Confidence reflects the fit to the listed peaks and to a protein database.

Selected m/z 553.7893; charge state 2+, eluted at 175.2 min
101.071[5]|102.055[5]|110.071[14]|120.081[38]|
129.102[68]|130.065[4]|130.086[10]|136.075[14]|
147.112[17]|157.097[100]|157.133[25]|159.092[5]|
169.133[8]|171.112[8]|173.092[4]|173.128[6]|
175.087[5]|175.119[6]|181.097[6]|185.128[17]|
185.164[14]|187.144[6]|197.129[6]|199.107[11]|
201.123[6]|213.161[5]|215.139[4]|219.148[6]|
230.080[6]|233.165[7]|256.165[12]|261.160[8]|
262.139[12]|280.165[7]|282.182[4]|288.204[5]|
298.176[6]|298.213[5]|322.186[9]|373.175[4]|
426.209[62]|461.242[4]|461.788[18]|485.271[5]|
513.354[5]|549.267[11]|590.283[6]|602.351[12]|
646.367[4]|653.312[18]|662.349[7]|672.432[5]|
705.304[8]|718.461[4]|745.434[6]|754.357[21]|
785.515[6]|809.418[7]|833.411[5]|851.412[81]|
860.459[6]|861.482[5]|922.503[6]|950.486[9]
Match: [Carbamyl]-IVPTVYEDK - confident
PTMs: carbamylation on the N-terminus | Elemental formula: C50H79N11O17 | Precursor mass error: -1.3 ppm | Intensity explained: 62% | Bond coverage: 6 of 8 | From protein: Endoplasmic reticulum-Golgi intermediate compartment protein 1 (ERGIC1, Q969X5) | Position in protein: 191-199 | Taxon: Homo sapiens | Order taken from the database: V5-E7
Peak assignments:
y1+ 147.11
y2+ 262.14
y5+ 653.31
y6+ 754.36
y7+ 851.41
y7++ 426.21
y8+ 950.49
b1+ 157.10
b2+ 256.17
y1-NH3+ 130.09
y3-H2O+ 373.18
a1+ 129.10
internal-VP-CO 169.13
internal-PT-CO 171.11
internal-TV-CO 173.13
internal-PT-H2O 181.10
internal-VP 197.13
internal-PT 199.11
internal-TV 201.12
internal-VPT-H2O 280.17
internal-VPT 298.18
internal-PTVYE 590.28
internal-PTVYED 705.30
imm. E 102.06
imm. Y 136.08
Likely also present: AILFLPM[Oxidation]SAK [z=2] - b2+ 185.13, b3+ 298.21, y5+ 549.27, y6+ 662.35, y7+ 809.42, y8+ 922.50

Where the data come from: The biological source of the sample is Homo sapiens. Recorded for this sample: material: cell line; strain: 59M. Digestion was done with trypsin. Fragmentation was carried out by HCD.